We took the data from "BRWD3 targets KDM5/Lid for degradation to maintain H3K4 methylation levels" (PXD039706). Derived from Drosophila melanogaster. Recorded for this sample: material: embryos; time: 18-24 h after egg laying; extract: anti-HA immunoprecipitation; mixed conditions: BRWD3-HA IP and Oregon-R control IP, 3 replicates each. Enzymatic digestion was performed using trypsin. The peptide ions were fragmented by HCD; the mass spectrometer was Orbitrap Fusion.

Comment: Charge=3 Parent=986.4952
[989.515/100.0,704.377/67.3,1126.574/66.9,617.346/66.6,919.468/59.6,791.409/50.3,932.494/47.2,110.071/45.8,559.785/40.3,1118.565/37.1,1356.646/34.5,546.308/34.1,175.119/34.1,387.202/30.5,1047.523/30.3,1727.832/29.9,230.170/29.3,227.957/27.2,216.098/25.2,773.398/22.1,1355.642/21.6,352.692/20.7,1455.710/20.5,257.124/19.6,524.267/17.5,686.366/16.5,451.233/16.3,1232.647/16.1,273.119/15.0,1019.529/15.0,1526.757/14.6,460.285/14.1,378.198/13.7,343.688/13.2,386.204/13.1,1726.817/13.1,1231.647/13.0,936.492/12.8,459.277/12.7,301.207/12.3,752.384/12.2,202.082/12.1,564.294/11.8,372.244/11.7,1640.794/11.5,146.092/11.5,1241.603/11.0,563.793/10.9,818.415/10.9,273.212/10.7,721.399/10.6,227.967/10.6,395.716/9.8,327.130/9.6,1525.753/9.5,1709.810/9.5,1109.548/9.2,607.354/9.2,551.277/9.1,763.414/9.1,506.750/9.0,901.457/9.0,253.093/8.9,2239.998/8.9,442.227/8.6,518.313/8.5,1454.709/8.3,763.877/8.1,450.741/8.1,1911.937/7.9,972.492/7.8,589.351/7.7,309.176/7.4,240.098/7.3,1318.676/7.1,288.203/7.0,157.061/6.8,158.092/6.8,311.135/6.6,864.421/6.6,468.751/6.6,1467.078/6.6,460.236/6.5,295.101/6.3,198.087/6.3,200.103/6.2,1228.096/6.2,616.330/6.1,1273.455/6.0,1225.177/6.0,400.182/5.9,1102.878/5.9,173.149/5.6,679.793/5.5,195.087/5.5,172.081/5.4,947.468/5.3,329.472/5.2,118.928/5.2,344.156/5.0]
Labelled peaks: [(989.515, "y9"), (704.377, "b6"), (1126.574, "y10"), (617.346, "b5"), (919.468, "b8"), (791.409, "b7"), (932.494, "y8"), (110.071, "imm(H)"), (1118.565, "b10"), (1356.646, "y12 isotope"), (546.308, "b4"), (175.119, "y1"), (1047.523, "b9"), (230.170, "tag ion"), (216.098, "internal SQ"), (773.398, "b7-18"), (1355.642, "y12"), (352.692, "y6-17^2"), (257.124, "internal QQ"), (686.366, "b6-18"), (1232.647, "b11 isotope"), (273.119, "internal SNA"), (1019.529, "a9"), (1526.757, "y14 isotope"), (460.285, "y4"), (386.204, "internal AISN"), (1726.817, "y16"), (1231.647, "b11"), (459.277, "b3"), (301.207, "b1"), (202.082, "internal SN"), (564.294, "y10^2 isotope"), (372.244, "b2"), (1241.603, "y11"), (563.793, "y10^2"), (818.415, "y7-17"), (273.212, "a1"), (721.399, "y6"), (1525.753, "y14"), (1709.810, "y16-17"), (1109.548, "y10-17"), (607.354, "y5"), (763.414, "a7"), (901.457, "b8-18"), (253.093, "internal DH"), (518.313, "a4"), (1454.709, "y13"), (972.492, "y9-17"), (589.351, "y5-18"), (1318.676, "b12"), (288.203, "y2"), (158.092, "y1-17"), (198.087, "internal SQ-18"), (200.103, "internal QA"), (400.182, "internal AVND"), (195.087, "internal HG"), (947.468, "y18-17^2"), (344.156, "internal SQQ")]
Rank 1: (+229.16)-AASSASSQQAISNAVNDHGPNNFATIR - very strong
Modified residues: a TMT 6/10/11-plex tag on the N-terminus
Elemental formula: C120[13C]4H198N39[15N]O44
Monoisotopic mass: 2956.4590 Da
Cleavages seen: 24 of 26
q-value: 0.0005
Observed mass: 2956.464 Da